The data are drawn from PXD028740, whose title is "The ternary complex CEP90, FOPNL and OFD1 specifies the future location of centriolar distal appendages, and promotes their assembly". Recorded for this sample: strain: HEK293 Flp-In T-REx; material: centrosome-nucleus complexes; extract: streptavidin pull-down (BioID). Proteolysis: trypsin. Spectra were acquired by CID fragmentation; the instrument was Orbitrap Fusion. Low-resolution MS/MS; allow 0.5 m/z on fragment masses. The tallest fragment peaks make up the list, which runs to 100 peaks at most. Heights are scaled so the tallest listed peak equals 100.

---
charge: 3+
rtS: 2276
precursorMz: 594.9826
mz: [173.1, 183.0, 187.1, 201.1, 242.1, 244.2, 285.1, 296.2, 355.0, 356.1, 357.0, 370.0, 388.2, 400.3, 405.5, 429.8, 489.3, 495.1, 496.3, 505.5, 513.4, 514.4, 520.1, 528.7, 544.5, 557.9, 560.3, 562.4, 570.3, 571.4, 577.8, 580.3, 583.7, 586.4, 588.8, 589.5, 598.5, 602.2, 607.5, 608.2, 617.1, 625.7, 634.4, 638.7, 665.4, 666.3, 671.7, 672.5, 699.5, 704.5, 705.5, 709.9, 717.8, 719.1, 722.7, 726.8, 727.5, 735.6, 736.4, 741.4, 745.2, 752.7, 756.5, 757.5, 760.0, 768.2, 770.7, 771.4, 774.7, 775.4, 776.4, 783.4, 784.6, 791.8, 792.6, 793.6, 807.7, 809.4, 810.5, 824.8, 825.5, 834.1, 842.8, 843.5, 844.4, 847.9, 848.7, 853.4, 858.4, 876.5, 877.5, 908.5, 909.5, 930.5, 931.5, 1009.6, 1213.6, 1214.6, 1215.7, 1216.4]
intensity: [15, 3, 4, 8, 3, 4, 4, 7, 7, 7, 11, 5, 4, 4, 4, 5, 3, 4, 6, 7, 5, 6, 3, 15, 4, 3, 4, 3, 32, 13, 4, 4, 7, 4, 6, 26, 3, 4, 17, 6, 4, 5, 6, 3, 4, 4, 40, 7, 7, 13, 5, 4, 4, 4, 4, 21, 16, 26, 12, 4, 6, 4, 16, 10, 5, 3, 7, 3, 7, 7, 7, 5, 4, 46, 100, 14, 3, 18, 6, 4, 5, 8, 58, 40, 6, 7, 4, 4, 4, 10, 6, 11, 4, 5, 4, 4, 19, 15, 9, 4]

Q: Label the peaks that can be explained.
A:
y2 +PQ	244.2
y3 +R	400.3
y4 +L	513.4
y6 +EG	699.5
y7 +G	756.5
y8 +S	843.5
y9 +S	930.5
y13^2	671.7
y14^2 +Q	735.6
y15^2 +L	791.8
y15^3	528.7
y16^2 +T	842.8
b2 +VT	201.1
b8	853.4
y4-NH3	496.3
b10-H2O	1009.6
a2	173.1
y5 or b5	570.3
y12^2 or b12^2	607.5
y12 or b12	1213.6
y7 13C	757.5
y8 13C	844.4
y9 13C	931.5

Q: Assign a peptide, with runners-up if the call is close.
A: VTLQKPGESSGEGLRPQ - confident, 99%

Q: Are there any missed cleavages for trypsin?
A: Missed cleavages: none.

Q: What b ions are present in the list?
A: b2 and b8.